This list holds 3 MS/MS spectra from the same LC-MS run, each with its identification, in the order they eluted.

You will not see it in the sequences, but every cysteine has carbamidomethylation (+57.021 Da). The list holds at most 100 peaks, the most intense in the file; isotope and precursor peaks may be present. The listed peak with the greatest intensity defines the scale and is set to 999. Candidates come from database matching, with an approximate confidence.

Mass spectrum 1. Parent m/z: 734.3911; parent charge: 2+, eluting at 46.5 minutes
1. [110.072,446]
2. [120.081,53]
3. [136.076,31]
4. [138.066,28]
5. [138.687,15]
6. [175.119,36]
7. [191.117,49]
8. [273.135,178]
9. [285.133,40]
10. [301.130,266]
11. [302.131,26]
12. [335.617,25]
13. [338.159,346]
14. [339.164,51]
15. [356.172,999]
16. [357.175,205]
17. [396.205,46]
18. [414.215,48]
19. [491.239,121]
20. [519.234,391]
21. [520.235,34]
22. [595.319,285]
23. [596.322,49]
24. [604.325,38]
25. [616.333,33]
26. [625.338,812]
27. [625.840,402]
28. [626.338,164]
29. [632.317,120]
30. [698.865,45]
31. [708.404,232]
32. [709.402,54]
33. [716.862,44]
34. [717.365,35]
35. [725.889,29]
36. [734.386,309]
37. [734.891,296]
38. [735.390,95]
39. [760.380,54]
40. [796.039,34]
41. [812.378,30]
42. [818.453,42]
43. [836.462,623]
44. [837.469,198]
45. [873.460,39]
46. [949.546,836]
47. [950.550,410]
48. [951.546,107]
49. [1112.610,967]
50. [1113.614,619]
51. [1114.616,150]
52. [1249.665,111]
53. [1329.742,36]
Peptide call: AFHYIQLGTVYR, high, 99%
Modifications: none | Mass error: +0.4 ppm | Bond coverage: 8 of 11 | From protein: 5'-nucleotidase domain-containing protein 3 (NT5DC3, Q86UY8)
Assigned peaks:
b3 356.172
y9 1112.610
y8 949.546
y10^2 625.338
y7 836.462
y9 M+1 1113.614
imm. H 110.072
y8 M+1 950.550
y10^2 M+1 625.840
b4 519.234
b3-H2O 338.159
precursor^2 734.386
precursor^2 M+1 734.891
y5 595.319
internal-HY 301.130
y6 708.404
b3 M+1 357.175
y7 M+1 837.469
internal-HY-CO 273.135
y10^2 M+2 626.338
y9 M+2 1114.616
a4 491.239
b5 632.317
y10 1249.665
y8 M+2 951.546
precursor^2 M+2 735.390
y6 M+1 709.402
b6 760.380
imm. F 120.081
b3-H2O M+1 339.164
y5 M+1 596.322
a2 191.117
internal-HYI 414.215
y11^2 698.865
y7-H2O 818.453
internal-FH 285.133
b7 873.460
a5 604.325
y1 175.119
b4 M+1 520.235
y10-H2O^2 616.333
imm. Y 136.076
internal-HY M+1 302.131

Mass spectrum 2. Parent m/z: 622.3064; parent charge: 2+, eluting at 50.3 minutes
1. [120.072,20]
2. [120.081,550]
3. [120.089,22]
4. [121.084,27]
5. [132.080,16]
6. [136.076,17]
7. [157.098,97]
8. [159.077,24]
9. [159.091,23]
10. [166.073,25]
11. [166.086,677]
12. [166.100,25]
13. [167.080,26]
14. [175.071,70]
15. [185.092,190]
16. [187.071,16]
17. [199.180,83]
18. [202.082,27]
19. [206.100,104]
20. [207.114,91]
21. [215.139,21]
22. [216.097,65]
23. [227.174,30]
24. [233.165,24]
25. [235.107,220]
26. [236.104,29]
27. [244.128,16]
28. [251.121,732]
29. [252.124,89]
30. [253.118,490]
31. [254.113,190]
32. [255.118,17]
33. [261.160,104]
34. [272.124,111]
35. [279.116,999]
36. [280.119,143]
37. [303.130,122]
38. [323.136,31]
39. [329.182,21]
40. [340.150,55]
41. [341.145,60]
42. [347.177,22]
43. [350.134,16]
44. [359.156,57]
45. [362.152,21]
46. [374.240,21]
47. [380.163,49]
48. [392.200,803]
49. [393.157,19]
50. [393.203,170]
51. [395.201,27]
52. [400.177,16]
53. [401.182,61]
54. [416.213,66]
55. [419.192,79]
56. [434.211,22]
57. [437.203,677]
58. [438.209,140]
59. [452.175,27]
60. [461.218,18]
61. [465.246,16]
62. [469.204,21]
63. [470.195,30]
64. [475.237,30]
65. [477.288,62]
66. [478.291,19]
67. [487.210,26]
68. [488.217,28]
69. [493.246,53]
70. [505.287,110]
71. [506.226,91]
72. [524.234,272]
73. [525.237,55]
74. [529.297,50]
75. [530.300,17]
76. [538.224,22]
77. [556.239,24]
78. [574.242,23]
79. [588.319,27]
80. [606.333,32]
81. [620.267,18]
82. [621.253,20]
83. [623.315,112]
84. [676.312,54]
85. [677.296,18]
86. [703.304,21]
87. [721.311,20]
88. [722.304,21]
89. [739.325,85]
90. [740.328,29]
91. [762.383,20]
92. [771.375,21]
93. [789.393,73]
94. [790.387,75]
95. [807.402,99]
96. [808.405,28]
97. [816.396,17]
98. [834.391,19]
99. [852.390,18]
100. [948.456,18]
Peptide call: MFLITNSPSSF, high, 99%
Modifications: none | Mass error: +2.2 ppm | Bond coverage: 9 of 10 | From protein: 5'-nucleotidase domain-containing protein 3 (NT5DC3, Q86UY8)
Assigned peaks:
b2 279.116
b3 392.200
a2 251.121
y1 166.086
y4 437.203
imm. F 120.081
y2 253.118
y5 524.234
y2-H2O 235.107
internal-SP 185.092
internal-SPS-H2O 254.113
b3 M+1 393.203
b2 M+1 280.119
y4 M+1 438.209
internal-TNS 303.130
internal-SPS 272.124
b4 505.287
internal-FL 261.160
b7 807.402
internal-SP-CO 157.098
y5-H2O 506.226
a2 M+1 252.124
y7 739.325
internal-LI-CO 199.180
y4-H2O 419.192
b7-NH3 790.387
b7-H2O 789.393
internal-SS 175.071
internal-ITNS 416.213
internal-TN 216.097
a4 477.288
internal-SPSS 359.156
y5 M+1 525.237
y3 340.150
b5 606.333
internal-LI 227.174
y7 M+1 740.328
b7 M+1 808.405
b5-H2O 588.319
imm. F M+1 121.084
internal-NS 202.082
internal-SP-H2O 167.080
internal-FL-CO 233.165
internal-IT 215.139
y7-NH3 722.304
internal-ITN 329.182
y7-H2O 721.311
a4 M+1 478.291
y8-H2O 834.391
y6-H2O 620.267
internal-SPS-H2O M+1 255.118

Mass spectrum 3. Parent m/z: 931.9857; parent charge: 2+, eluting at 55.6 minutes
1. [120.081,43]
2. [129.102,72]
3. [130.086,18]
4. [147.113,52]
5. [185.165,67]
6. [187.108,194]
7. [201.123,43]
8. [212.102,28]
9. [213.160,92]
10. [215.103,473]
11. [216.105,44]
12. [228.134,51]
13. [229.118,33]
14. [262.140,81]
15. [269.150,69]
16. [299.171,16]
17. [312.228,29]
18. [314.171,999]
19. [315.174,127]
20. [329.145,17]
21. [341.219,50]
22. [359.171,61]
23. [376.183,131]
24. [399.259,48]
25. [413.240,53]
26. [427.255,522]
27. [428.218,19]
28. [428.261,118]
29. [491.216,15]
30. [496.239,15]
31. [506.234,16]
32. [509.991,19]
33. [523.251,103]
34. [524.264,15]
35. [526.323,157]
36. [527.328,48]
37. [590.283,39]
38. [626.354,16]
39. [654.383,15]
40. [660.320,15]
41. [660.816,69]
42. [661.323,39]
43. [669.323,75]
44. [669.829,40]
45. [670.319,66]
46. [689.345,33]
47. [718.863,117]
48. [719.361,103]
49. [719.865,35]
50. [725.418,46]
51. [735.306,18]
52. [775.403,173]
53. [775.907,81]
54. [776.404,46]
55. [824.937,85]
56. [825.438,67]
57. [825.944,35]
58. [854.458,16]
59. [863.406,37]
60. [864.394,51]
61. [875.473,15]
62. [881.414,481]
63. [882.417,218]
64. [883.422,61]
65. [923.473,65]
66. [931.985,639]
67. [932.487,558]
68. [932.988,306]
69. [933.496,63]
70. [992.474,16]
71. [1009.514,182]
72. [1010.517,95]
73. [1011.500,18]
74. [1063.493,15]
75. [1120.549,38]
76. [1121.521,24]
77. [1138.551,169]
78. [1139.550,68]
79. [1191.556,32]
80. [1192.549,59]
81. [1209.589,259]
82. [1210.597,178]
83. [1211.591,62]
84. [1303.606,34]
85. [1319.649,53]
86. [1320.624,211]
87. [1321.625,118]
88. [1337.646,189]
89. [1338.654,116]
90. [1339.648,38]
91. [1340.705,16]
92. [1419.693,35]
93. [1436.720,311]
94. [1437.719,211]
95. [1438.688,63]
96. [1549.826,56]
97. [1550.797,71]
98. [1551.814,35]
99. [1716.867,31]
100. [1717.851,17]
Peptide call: DVVIVQAEKPNFFNDK, high, 99%
Modifications: none | Mass error: -0.3 ppm | Bond coverage: 12 of 15 | From protein: 5'-nucleotidase domain-containing protein 3 (NT5DC3, Q86UY8)
Assigned peaks:
b3 314.171
precursor^2 931.985
precursor^2 M+1 932.487
b4 427.255
y7 881.414
b2 215.103
y12 1436.720
precursor^2 M+2 932.988
y10 1209.589
y7 M+1 882.417
y12 M+1 1437.719
y11-NH3 1320.624
a2 187.108
y11 1337.646
y8 1009.514
y10 M+1 1210.597
y13^2 775.403
y9 1138.551
b5 526.323
y3 376.183
b3 M+1 315.174
b4 M+1 428.261
y11-NH3 M+1 1321.625
y12^2 718.863
y11 M+1 1338.654
y4 523.251
y12^2 M+1 719.361
y8 M+1 1010.517
internal-VI 213.160
y14^2 824.937
y2 262.140
y13^2 M+1 775.907
y11^2 669.323
y1-H2O 129.102
y11-NH3^2 660.816
y9 M+1 1139.550
y14^2 M+1 825.438
internal-VI-CO 185.165
precursor-NH3^2 923.473
precursor^2 M+3 933.496
y10 M+2 1211.591
internal-PNF 359.171
y7 M+2 883.422
y11-H2O 1319.649
y1 147.113
y7-NH3 864.394
internal-VQ 228.134
internal-IVQ 341.219
b5 M+1 527.328
a4 399.259
b7 725.418
y13^2 M+2 776.404
b2 M+1 216.105
imm. F 120.081
y11^2 M+1 669.829
y11-NH3^2 M+1 661.323
y11 M+2 1339.648
y9-H2O 1120.549
y7-H2O 863.406
y12^2 M+2 719.865
y12-NH3 1419.693
y14^2 M+2 825.944
b15 1716.867
internal-VVI 312.228
internal-PN 212.102
y9-NH3 1121.521
y1-NH3 130.086
internal-PNFFND 735.306
internal-QAE 329.145
internal-VQA 299.171
b8 854.458
y8-NH3 992.474
b6 654.383
y11-H2O^2 660.320

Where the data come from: The sample material stems from Homo sapiens. MS/MS fragmentation: HCD.